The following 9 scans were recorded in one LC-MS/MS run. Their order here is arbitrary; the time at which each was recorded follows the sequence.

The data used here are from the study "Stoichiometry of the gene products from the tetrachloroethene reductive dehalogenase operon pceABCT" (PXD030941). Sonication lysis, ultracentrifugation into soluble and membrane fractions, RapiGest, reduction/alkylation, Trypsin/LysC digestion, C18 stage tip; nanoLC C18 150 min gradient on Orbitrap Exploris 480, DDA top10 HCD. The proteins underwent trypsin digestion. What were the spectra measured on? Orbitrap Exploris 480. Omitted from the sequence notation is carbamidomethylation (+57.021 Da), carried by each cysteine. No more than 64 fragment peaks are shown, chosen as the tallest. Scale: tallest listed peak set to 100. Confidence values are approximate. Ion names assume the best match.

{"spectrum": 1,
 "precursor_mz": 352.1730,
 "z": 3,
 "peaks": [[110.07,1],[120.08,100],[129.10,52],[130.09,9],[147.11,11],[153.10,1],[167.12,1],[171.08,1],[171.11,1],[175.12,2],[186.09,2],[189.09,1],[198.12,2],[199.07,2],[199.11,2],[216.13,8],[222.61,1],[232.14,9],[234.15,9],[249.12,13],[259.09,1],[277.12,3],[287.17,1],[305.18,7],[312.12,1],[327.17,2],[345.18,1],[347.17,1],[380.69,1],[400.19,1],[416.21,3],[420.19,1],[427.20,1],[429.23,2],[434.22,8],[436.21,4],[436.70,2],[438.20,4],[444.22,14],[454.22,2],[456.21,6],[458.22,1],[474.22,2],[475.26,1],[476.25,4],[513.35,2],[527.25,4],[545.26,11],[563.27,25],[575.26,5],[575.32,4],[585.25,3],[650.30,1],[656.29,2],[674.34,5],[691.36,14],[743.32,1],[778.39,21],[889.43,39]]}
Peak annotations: 147.11 (y1), 234.15 (y2), 305.18 (y3), 434.22 (y4), 563.27 (y5), 691.36 (y6), 778.39 (y7), 454.22 (y8²⁺), 277.12 (b2), 129.10 (y1-H2O), 130.09 (y1-NH3), 216.13 (y2-H2O), 287.17 (y3-H2O), 416.21 (y4-H2O), 545.26 (y5-H2O), 674.34 (y6-NH3), 380.69 (y7-H2O²⁺), 889.43 (y8-H2O), 249.12 (a2), 259.09 (internal EE), 327.17 (internal ESK-H2O), 345.18 (internal ESK), 458.22 (internal KEEA), 474.22 (internal ESKE), 120.08 (imm. F)
Likeliest peptide: FESKEEASK
Probability correct: 0.99
Competing matches: -
Elution time: 27.2 minutes

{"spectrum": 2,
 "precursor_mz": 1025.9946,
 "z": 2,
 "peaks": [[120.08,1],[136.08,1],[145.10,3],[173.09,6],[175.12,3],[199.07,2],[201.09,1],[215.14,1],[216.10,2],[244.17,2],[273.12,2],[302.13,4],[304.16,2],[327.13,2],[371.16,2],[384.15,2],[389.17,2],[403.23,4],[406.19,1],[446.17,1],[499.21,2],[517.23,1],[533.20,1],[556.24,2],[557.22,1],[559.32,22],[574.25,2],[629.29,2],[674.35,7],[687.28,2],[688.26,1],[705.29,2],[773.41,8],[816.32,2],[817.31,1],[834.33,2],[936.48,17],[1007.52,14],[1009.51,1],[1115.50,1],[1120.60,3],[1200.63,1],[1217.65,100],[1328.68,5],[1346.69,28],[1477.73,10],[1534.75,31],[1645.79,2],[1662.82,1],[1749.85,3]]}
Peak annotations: 175.12 (y1), 304.16 (y2), 403.23 (y3), 559.32 (y5), 674.35 (y6), 773.41 (y7), 936.48 (y8), 1007.52 (y9), 1120.60 (y10), 1217.65 (y11), 1346.69 (y12), 1477.73 (y13), 1534.75 (y14), 1662.82 (y15), 1749.85 (y16), 173.09 (b2), 302.13 (b3), 389.17 (b4), 517.23 (b5), 574.25 (b6), 705.29 (b7), 834.33 (b8), 1115.50 (b11), 1200.63 (y11-NH3), 1328.68 (y12-H2O), 1645.79 (y15-NH3), 371.16 (b4-H2O), 499.21 (b5-H2O), 556.24 (b6-H2O), 557.22 (b6-NH3), 687.28 (b7-H2O), 688.26 (b7-NH3), 816.32 (b8-H2O), 145.10 (a2), 201.09 (internal AE), 216.10 (internal SQ), 273.12 (internal SQG), 446.17 (internal QGME), 136.08 (imm. Y)
Likeliest peptide: TAESQGMEPLAYVDGVVER
Probability correct: 0.99
Competing matches: -
Elution time: 67.3 minutes

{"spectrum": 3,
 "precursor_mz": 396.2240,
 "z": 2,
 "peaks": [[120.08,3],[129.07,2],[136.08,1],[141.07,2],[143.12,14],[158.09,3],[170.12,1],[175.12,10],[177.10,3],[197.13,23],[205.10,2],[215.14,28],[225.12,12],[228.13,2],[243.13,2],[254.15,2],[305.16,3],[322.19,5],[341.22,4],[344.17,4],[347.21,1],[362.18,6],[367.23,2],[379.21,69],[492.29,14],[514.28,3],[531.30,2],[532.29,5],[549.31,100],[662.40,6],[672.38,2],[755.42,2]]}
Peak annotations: 175.12 (y1), 322.19 (y2), 379.21 (y3), 492.29 (y4), 549.31 (y5), 662.40 (y6), 243.13 (b2), 158.09 (y1-NH3), 305.16 (y2-NH3), 362.18 (y3-NH3), 532.29 (y5-NH3), 225.12 (b2-H2O), 215.14 (a2), 177.10 (internal GF-CO), 205.10 (internal GF), 228.13 (internal GLG), 341.22 (internal LGLG), 120.08 (imm. F)
Likeliest peptide: ELGLGFR
Probability correct: 0.99
Competing matches: -
Elution time: 56.7 minutes

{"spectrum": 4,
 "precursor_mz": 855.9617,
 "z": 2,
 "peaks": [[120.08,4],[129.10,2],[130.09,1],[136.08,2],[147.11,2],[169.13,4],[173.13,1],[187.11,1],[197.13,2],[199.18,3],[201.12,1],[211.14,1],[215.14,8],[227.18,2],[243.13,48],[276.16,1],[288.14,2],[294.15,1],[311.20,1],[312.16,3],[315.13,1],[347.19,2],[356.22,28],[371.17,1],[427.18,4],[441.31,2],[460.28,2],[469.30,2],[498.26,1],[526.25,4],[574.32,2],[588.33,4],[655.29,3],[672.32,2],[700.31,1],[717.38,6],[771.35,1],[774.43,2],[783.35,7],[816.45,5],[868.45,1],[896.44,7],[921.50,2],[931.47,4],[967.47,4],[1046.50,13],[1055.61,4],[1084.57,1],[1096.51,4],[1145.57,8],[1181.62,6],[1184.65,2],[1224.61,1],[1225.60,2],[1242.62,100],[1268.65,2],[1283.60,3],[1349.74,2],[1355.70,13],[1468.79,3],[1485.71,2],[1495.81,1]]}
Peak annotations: 147.11 (y1), 276.16 (y2), 347.19 (y3), 460.28 (y4), 588.33 (y5), 717.38 (y6), 816.45 (y7), 931.47 (y8), 1046.50 (y9), 1145.57 (y10), 1242.62 (y11), 1355.70 (y12), 1468.79 (y13), 243.13 (b2), 356.22 (b3), 469.30 (b4), 129.10 (y1-H2O), 130.09 (y1-NH3), 1224.61 (y11-H2O), 1225.60 (y11-NH3), 215.14 (a2), 441.31 (a4), 169.13 (internal PV-CO), 197.13 (internal PV), 199.18 (internal IL-CO), 211.14 (internal LP), 227.18 (internal IL), 312.16 (internal PVD), 427.18 (internal PVDD), 526.25 (internal PVDDV), 655.29 (internal PVDDVE)
Likeliest peptide: IEILPVDDVEQLAEK
Probability correct: 0.99
Competing matches: -
Elution time: 70.5 minutes

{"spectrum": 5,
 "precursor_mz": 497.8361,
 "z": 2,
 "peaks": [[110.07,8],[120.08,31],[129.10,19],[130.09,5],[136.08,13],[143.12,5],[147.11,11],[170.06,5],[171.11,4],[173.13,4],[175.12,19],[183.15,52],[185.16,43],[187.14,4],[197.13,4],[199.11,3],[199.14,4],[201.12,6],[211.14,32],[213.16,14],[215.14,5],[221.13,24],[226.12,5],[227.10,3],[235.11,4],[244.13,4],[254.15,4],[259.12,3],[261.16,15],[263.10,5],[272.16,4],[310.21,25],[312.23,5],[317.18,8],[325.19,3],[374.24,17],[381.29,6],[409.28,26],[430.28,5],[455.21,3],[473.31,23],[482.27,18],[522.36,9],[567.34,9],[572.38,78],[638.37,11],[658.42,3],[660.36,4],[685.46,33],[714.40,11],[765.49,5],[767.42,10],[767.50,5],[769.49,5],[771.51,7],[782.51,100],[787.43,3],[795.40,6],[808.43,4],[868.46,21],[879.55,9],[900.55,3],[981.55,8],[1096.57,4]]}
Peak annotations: 147.11 (y1), 261.16 (y2), 374.24 (y3), 473.31 (y4), 572.38 (y5), 685.46 (y6), 782.51 (y7), 213.16 (b2), 310.21 (b3), 522.36 (b5), 129.10 (y1-H2O), 130.09 (y1-NH3), 244.13 (y2-NH3), 765.49 (y7-NH3), 185.16 (a2), 183.15 (internal PI-CO), 197.13 (internal VP), 199.14 (internal VV), 211.14 (internal PI), 312.23 (internal IVV), 409.28 (internal VPIV)
Likeliest peptide: LVPIVVINK
Probability correct: 0.99
Competing matches: -
Elution time: 61.4 minutes

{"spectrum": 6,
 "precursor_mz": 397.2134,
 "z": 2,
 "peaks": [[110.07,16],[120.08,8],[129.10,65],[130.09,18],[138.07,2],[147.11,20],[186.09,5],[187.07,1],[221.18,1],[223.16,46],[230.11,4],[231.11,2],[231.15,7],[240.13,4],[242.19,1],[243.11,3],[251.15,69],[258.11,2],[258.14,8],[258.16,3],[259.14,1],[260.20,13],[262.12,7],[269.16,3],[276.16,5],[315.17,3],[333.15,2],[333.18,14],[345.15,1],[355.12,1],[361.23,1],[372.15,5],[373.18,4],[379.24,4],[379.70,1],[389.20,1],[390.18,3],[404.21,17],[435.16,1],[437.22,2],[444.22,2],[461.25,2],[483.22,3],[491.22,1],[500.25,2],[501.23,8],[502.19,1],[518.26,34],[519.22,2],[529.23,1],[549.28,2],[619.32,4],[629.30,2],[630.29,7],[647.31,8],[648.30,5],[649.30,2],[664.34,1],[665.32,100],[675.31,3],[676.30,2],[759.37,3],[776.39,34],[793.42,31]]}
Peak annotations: 147.11 (y1), 276.16 (y2), 333.18 (y3), 404.21 (y4), 518.26 (y5), 665.32 (y6), 461.25 (b4), 647.31 (b6), 129.10 (y1-H2O), 130.09 (y1-NH3), 258.14 (y2-H2O), 315.17 (y3-H2O), 500.25 (y5-H2O), 501.23 (y5-NH3), 648.30 (y6-NH3), 258.16 (b2-H2O), 259.14 (b2-NH3), 373.18 (b3-NH3), 444.22 (b4-NH3), 629.30 (b6-H2O), 630.29 (b6-NH3), 619.32 (a6), 793.42 (prec), 186.09 (internal NA), 187.07 (internal GE), 243.11 (internal NAG), 258.11 (internal AGE), 262.12 (internal FN), 333.15 (internal FNA), 372.15 (internal NAGE), 390.18 (internal FNAG), 120.08 (imm. F)
Likeliest peptide: KFNAGEK
Probability correct: 0.99
Competing matches: -
Elution time: 27.0 minutes

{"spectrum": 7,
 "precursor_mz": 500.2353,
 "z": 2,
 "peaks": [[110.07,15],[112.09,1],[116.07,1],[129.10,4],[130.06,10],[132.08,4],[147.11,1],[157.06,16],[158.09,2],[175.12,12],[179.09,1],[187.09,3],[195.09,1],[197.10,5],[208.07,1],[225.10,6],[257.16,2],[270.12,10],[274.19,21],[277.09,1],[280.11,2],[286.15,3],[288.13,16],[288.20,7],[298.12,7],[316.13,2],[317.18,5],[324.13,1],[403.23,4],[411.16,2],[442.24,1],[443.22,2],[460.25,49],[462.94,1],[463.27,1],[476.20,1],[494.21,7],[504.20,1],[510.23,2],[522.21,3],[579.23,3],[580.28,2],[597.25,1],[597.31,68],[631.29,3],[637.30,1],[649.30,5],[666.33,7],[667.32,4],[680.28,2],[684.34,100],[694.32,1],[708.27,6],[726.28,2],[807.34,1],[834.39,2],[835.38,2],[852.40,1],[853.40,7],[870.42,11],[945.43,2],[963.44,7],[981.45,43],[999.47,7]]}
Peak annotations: 175.12 (y1), 274.19 (y2), 403.23 (y3), 460.25 (y4), 597.31 (y5), 684.34 (y6), 870.42 (y7), 316.13 (b2), 597.25 (b5), 726.28 (b6), 158.09 (y1-NH3), 257.16 (y2-NH3), 442.24 (y4-H2O), 443.22 (y4-NH3), 580.28 (y5-NH3), 666.33 (y6-H2O), 667.32 (y6-NH3), 853.40 (y7-NH3), 298.12 (b2-H2O), 522.21 (b4-H2O), 579.23 (b5-H2O), 708.27 (b6-H2O), 807.34 (b7-H2O), 288.13 (a2), 999.47 (prec), 195.09 (internal HG), 197.10 (internal SH-CO), 225.10 (internal SH), 324.13 (internal HGE), 411.16 (internal SHGE), 110.07 (imm. H), 112.09 (imm. R-NH3)
Likeliest peptide: EWSHGEVR
Probability correct: 0.99
Competing matches: -
Elution time: 34.8 minutes

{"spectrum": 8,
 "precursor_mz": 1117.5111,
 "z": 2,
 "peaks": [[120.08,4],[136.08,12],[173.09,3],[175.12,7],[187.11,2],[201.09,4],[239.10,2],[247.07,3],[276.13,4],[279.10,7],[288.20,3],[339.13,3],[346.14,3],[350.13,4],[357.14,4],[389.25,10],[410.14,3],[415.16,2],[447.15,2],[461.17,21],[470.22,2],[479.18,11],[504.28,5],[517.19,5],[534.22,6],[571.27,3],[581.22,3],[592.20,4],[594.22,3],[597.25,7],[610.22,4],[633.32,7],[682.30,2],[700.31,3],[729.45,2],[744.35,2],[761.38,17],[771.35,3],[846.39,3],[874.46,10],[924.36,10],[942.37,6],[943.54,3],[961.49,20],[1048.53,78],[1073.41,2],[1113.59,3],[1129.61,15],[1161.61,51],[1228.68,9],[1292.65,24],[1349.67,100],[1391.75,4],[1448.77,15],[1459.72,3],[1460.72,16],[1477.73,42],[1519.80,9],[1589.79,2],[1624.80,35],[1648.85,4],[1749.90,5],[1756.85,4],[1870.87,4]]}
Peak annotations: 175.12 (y1), 288.20 (y2), 389.25 (y3), 504.28 (y4), 633.32 (y5), 761.38 (y6), 874.46 (y7), 961.49 (y8), 1048.53 (y9), 1161.61 (y10), 1292.65 (y11), 1349.67 (y12), 1477.73 (y13), 1624.80 (y14), 1870.87 (y16), 201.09 (b2), 479.18 (b4), 610.22 (b5), 942.37 (b8), 1073.41 (b9), 744.35 (y6-NH3), 1459.72 (y13-H2O), 1460.72 (y13-NH3), 346.14 (b3-H2O), 461.17 (b4-H2O), 592.20 (b5-H2O), 924.36 (b8-H2O), 173.09 (a2), 247.07 (internal DM), 276.13 (internal FQ), 279.10 (internal YD), 350.13 (internal AYD), 410.14 (internal YDM), 120.08 (imm. F), 136.08 (imm. Y)
Likeliest peptide: EAYDMFQGMISSIQEDTIR
Probability correct: 0.99
Competing matches: -
Elution time: 74.6 minutes

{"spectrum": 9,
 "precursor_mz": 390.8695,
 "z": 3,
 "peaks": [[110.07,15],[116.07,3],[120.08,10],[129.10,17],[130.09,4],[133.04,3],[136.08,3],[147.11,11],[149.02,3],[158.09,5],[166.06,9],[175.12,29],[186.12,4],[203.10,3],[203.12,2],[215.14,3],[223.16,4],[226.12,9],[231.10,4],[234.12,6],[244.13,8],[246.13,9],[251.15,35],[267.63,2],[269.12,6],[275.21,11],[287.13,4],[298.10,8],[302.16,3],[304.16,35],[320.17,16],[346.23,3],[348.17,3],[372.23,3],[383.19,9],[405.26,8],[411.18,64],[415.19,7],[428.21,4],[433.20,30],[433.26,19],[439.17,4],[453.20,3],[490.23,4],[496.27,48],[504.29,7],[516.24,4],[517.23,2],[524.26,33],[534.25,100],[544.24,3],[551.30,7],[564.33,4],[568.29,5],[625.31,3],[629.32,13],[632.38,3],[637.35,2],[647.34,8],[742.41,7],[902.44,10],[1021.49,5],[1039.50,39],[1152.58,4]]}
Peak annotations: 175.12 (y1), 304.16 (y2), 433.20 (y3), 534.25 (y4), 267.63 (y4²⁺), 647.34 (y5), 251.15 (b2), 411.18 (b3), 524.26 (b4), 637.35 (b5), 158.09 (y1-NH3), 287.13 (y2-NH3), 415.19 (y3-H2O), 516.24 (y4-H2O), 517.23 (y4-NH3), 629.32 (y5-H2O), 742.41 (y6-H2O), 902.44 (y7-H2O), 1039.50 (y8-H2O), 223.16 (a2), 383.19 (a3), 496.27 (a4), 203.10 (internal TE-CO), 215.14 (internal LT), 231.10 (internal TE), 298.10 (internal HC), 110.07 (imm. H), 133.04 (imm. C(cam))
Likeliest peptide: IHCILTEER
Probability correct: 0.99
Competing matches: -
Elution time: 44.5 minutes